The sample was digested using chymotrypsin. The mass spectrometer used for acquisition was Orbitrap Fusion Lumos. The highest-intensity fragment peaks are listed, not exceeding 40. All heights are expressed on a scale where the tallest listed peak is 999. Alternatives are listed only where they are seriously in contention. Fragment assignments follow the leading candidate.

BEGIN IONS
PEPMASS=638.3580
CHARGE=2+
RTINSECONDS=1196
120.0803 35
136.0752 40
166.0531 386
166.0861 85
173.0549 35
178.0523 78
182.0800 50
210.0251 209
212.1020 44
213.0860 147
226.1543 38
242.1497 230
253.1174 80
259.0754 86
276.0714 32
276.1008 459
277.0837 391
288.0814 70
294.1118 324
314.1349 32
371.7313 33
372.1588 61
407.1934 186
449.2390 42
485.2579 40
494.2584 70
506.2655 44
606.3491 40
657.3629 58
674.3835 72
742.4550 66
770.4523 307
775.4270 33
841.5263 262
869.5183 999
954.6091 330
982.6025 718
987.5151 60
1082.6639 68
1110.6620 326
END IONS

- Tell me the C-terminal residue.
  Methionine, M.

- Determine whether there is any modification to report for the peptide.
  Yes, the following: oxidation on M11.

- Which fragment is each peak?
  y1 +M[+15.9949] 166.0531; y2 +Q 294.1118; y3 +I 407.1934; y4 +V 506.2655; b6 657.3629; b7 +L 770.4523; b8 +V 869.5183; b9 +I 982.6025; b10 +Q 1110.6620; y2-H2O 276.1008; y2-NH3 277.0837; a7 742.4550; a8 841.5263; a9 954.6091; a10 1082.6639; IQ internal 242.1497

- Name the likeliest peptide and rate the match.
  VNRLSSLVIQM[+15.9949], probability 0.99